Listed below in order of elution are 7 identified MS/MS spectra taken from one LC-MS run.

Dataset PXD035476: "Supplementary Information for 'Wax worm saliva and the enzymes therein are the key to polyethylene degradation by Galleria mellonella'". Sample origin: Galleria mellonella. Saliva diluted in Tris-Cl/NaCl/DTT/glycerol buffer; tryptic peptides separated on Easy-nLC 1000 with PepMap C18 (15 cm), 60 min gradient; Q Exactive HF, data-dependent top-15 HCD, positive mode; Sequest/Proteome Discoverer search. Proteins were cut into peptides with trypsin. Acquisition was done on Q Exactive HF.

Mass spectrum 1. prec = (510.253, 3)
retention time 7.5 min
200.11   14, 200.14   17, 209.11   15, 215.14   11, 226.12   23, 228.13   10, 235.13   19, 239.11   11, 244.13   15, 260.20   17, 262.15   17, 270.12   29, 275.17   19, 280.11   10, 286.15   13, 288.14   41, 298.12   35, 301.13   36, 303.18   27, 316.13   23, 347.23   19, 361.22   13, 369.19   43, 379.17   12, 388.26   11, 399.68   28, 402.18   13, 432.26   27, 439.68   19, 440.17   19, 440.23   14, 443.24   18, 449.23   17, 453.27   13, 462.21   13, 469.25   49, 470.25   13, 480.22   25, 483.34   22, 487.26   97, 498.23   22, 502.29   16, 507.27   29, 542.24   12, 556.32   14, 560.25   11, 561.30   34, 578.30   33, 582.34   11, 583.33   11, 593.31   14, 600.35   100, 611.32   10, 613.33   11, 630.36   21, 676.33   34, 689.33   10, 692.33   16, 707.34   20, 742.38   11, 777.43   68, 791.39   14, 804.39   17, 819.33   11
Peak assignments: {"y(2) +SR": 262.15, "y(3) +V": 361.22, "y(4) +A": 432.26, "y(5) +E": 561.30, "y(6) +D": 676.33, "y(7) +Q": 804.39, "b(5)": 498.23, "b(6) +L": 611.32, "b(4)-H2O": 379.17, "b(5)-H2O": 480.22, "b(6)-H2O": 593.31}
Interpretation: HASTTLNQDEAVSR
ID confidence: 0.99
Matched intensity: 16%
Looks chimeric with: YHTSASGDEAC(cam)SLK (3+), giving y(2) 260.20, b(2) 301.13, y(3) 347.23, b(3) 402.18, b(5) 560.25, y(5) 578.30, y(6) 707.34, b(8) 819.33

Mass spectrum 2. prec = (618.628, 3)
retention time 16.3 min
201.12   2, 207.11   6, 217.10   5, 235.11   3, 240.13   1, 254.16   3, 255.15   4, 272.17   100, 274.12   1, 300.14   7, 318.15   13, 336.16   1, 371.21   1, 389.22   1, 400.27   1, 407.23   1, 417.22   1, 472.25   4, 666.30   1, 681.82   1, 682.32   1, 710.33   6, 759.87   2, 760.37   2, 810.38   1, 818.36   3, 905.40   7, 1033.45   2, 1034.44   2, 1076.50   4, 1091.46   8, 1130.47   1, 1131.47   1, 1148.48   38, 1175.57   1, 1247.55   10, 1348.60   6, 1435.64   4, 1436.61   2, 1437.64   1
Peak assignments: {"y(2) +PR": 272.17, "y(13)^2+": 681.82, "y(14)^2+ +G": 710.33, "y(15)^2+ +V": 759.87, "y(16)^2+ +T": 810.38, "b(2) +FS": 235.11, "b(3) +T": 336.16, "y(2)-H2O": 254.16, "y(2)-NH3": 255.15, "b(2)-H2O": 217.10, "b(3)-H2O": 318.15, "b(4)-H2O": 417.22, "a(2)": 207.11, "int. TV": 201.12, "int. VRD": 371.21, "int. DTVR": 472.25, "y(13)^2+ M+1": 682.32, "y(15)^2+ M+1": 760.37}
Interpretation: FSTVGGESGSSDTVRDPR
ID confidence: 0.90
Matched intensity: 60%

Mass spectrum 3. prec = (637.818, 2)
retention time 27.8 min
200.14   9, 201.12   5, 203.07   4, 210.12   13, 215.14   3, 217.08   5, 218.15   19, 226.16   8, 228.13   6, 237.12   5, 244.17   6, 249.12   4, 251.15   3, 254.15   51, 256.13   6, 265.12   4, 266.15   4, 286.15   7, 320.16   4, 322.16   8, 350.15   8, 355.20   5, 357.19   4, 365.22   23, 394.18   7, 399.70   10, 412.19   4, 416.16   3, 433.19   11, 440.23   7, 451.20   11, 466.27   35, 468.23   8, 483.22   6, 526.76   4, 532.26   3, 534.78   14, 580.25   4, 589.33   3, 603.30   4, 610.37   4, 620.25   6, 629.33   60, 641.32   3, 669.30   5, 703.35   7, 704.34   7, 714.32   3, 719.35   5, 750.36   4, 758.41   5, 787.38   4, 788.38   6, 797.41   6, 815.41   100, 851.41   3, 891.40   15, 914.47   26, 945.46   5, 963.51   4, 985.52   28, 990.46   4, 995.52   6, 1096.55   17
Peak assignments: {"y(2) +PK": 244.17, "y(8)": 945.46, "b(2) +TD": 217.08, "b(6)": 703.35, "y(2)-H2O": 226.16, "y(3)-NH3": 355.20}
Interpretation: TDIEIMEAQPK
ID confidence: 0.90
Matched intensity: 5%

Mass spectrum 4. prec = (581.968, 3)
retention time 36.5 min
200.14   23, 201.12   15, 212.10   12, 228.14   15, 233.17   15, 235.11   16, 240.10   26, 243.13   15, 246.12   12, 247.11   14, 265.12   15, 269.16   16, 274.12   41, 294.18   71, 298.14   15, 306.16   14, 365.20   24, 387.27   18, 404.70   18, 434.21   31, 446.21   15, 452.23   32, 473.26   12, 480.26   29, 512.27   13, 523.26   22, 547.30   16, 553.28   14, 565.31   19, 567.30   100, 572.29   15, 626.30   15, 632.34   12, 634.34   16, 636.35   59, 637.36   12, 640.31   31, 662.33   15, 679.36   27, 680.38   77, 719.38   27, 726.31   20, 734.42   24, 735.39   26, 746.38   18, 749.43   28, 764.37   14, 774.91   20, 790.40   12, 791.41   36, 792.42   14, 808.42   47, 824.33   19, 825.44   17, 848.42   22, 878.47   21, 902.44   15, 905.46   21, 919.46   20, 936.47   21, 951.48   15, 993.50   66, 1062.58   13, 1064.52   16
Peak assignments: {"y(2) +FK": 294.18, "y(3) +W": 480.26, "y(4) +S": 567.30, "y(5) +I": 680.38, "b(2) +LN": 228.14, "b(3) +H": 365.20, "b(4) +S": 452.23, "b(5) +L": 565.31, "b(6) +N": 679.36, "b(7)^2+ +E": 404.70, "b(9) +QQ": 1064.52, "y(6)-NH3": 791.41, "y(7)-NH3": 919.46, "b(4)-H2O": 434.21, "b(5)-H2O": 547.30, "b(6)-NH3": 662.33, "b(7)-H2O": 790.40, "a(2)": 200.14, "int. SL": 201.12, "int. SW-CO": 246.12, "int. SW": 274.12}
Interpretation: LNHSLNEQQISWFK
ID confidence: 0.99
Matched intensity: 42%

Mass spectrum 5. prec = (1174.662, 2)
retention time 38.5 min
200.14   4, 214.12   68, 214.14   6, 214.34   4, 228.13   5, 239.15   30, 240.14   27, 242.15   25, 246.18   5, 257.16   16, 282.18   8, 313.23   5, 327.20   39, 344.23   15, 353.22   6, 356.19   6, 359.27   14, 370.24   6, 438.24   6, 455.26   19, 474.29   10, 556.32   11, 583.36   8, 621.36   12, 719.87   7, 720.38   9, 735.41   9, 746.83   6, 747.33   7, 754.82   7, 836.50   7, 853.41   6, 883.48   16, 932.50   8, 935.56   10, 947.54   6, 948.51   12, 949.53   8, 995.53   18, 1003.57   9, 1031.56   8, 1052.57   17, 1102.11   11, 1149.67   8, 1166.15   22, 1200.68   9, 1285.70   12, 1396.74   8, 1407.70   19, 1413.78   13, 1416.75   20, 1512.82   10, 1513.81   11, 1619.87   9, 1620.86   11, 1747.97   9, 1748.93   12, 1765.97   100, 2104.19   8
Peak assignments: {"y(2) +VK": 246.18, "y(3) +L": 359.27, "y(4) +D": 474.29, "y(5) +F": 621.36, "y(6) +N": 735.41, "y(8) +NV": 948.51, "y(11) +HTV": 1285.70, "y(12) +Q": 1413.78, "y(13) +V": 1512.82, "y(16) +PGV": 1765.97, "y(16)^2+": 883.48, "y(17)^2+ +K": 947.54, "b(2) +VN": 214.12, "b(3) +I": 327.20, "b(4) +Q": 455.26, "b(5) +K": 583.36, "b(8) +PGV": 836.50, "b(9) +V": 935.56, "b(11) +QH": 1200.68, "b(18)^2+": 995.53, "y(12)-NH3": 1396.74, "y(16)-H2O": 1747.97, "y(16)-NH3": 1748.93, "b(4)-NH3": 438.24, "prec-NH3^2+": 1166.15, "int. NI-CO": 200.14, "int. NI": 228.13, "int. IQ": 242.15, "int. QK": 257.16, "int. PGVV": 353.22, "int. NIQ": 356.19, "int. IQK": 370.24, "y(13) M+1": 1513.81}
Interpretation: VNIQKPGVVQHTVNVNFDLVK
ID confidence: 0.99
Matched intensity: 65%

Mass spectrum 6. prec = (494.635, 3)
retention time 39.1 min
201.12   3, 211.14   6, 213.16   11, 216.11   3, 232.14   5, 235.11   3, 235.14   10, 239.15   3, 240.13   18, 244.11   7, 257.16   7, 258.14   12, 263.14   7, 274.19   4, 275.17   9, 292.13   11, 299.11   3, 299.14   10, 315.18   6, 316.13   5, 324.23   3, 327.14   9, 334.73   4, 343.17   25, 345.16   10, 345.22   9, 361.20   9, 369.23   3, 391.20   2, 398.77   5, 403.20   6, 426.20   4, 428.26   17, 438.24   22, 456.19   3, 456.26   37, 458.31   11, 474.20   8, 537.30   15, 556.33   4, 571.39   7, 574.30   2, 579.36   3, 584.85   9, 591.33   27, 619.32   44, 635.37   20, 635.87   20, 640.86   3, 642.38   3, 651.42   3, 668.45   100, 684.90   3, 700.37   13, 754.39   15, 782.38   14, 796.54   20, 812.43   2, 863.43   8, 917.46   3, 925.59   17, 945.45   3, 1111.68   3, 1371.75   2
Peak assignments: {"y(2) +GR": 232.14, "y(3) +I": 345.22, "y(4) +I": 458.31, "y(5) +I": 571.39, "y(6) +P": 668.45, "y(6)^2+": 334.73, "y(7) +K": 796.54, "y(7)^2+": 398.77, "y(8) +E": 925.59, "y(9) +W": 1111.68, "y(9)^2+": 556.33, "y(10)^2+ +G": 584.85, "y(11)^2+ +T": 635.37, "y(12)^2+ +V": 684.90, "b(2) +LV": 213.16, "b(8)^2+": 456.26, "y(6)-NH3": 651.42, "int. VTG-H2O": 240.13, "int. VTG": 258.14, "int. PII": 324.23, "int. TGW": 345.16, "int. TGWE": 474.20, "y(11)^2+ M+1": 635.87}
Interpretation: LVTGWEKPIIIGR
ID confidence: 0.99
Matched intensity: 49%
Looks chimeric with: RGEIYYYVYQK (3+), giving y(2) 275.17, b(3) 343.17, y(3) 438.24, y(4) 537.30, b(5) 619.32, y(5) 700.37, b(6) 782.38, y(6) 863.43, b(7) 945.45

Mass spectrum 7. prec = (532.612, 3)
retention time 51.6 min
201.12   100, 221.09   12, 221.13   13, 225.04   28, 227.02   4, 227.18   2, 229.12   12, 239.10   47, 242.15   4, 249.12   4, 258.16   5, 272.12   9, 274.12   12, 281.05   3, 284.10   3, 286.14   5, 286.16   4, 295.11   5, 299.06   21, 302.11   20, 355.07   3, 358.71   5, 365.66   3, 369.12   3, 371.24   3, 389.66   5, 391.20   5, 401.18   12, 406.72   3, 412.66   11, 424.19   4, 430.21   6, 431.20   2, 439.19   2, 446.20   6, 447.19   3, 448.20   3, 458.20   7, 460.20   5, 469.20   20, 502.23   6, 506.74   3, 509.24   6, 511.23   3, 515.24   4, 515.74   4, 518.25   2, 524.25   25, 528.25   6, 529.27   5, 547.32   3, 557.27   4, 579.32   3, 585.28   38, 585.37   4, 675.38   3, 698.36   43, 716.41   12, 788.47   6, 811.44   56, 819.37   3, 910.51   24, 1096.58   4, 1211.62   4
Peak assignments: {"y(3) +SER": 391.20, "y(4) +H": 528.25, "y(5) +G": 585.28, "y(6) +L": 698.36, "y(7) +I": 811.44, "y(8) +V": 910.51, "y(9) +W": 1096.58, "y(10) +D": 1211.62, "b(2) +DI": 229.12, "b(3) +G": 286.14, "y(4)-NH3": 511.23, "a(2)": 201.12, "int. IL": 227.18, "int. WV-CO": 258.16, "int. GVD": 272.12, "int. DW-CO": 274.12, "int. WV": 286.16, "int. DW": 302.11, "int. VDW": 401.18, "int. GVDW": 458.20}
Interpretation: DIGVDWVILGHSER
ID confidence: 0.99
Matched intensity: 54%